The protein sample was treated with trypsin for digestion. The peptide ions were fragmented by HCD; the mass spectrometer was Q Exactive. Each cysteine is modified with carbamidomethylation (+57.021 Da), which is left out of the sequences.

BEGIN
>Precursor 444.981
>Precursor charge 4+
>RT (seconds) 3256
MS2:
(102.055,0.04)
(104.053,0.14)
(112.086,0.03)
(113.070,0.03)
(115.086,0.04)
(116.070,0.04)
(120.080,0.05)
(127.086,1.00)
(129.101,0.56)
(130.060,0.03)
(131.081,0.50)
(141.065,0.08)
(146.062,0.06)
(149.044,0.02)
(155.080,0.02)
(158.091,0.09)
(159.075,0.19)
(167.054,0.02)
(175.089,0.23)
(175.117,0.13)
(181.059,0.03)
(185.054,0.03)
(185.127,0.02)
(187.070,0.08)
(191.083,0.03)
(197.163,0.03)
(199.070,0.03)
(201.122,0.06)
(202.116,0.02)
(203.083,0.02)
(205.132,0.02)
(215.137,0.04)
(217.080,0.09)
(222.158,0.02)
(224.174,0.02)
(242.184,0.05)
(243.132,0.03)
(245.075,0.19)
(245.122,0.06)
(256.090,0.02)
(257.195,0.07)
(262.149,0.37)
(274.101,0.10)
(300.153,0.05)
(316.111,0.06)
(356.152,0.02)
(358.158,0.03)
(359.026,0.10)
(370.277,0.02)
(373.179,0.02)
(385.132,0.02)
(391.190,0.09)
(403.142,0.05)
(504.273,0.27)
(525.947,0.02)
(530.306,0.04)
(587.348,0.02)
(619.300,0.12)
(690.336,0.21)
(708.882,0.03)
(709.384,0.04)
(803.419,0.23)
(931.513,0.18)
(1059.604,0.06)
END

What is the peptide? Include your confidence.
{"AMSADEIKKLADLESR": "99%"}

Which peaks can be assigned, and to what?
175.117 y1 +R
262.149 y2 +S
391.190 y3 +E
504.273 y4 +L
619.300 y5 +D
690.336 y6 +A
803.419 y7 +L
931.513 y8 +K
1059.604 y9 +K
530.306 y9^2
708.882 y12^2 +DEI
203.083 b2 +AM
158.091 y1-NH3
245.122 y2-NH3
373.179 y3-H2O
175.089 a2
256.090 internal SAD-H2O
274.101 internal SAD
300.153 internal LAD
316.111 internal ADE
358.158 internal DEI
370.277 internal IKK
403.142 internal SADE
102.055 imm(E)
104.053 imm(M)
112.086 imm(R-NH3)
709.384 y12^2 M+1